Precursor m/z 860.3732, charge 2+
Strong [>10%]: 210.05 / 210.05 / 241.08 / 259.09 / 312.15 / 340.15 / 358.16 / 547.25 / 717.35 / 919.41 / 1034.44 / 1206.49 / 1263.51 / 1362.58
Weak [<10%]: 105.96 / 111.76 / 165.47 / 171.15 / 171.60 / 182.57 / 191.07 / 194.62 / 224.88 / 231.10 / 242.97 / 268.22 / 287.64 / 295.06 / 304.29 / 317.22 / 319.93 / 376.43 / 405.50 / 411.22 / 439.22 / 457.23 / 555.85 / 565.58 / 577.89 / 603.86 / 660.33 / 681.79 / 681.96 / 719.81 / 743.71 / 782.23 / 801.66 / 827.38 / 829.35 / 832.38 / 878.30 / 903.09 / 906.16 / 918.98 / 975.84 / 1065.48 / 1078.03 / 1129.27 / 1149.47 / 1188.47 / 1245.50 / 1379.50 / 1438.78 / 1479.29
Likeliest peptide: EEVVGGDDSDGLRAEDG
Chance of being right: 0.99
Modifications: none; Molecular formula: C67H106N20O33; Monoisotopic mass: 1718.7231 Da; Explained intensity: 59%; Backbone bonds with an ion: 12 of 16; Measured neutral mass: 1718.732 Da; Order taken from the database: R13-E15, D16-G17
Ion assignments: 1263.51 y13 | 1362.58 y14 | 358.16 b3 | 259.09 b2 | 340.15 b3-H2O | 1206.49 y12 | 717.35 y7 | 919.41 y9 | 1034.44 y10 | 547.25 y5 | 241.08 b2-H2O | 439.22 b4-H2O | 457.23 b4 | 231.10 a2 | 1245.50 y13-H2O | 681.79 y14++ | 1149.47 y11 | 832.38 y8 | 1188.47 y12-H2O | 660.33 y6 | 191.07 y2

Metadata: Sample origin: Homo sapiens. Conditions of this sample: strain: U2OS; material: cells; extract: SUMO-modified peptides enriched; method: Q Exactive HF, fractionated; fraction: fraction 0. Peptides were fragmented with HCD.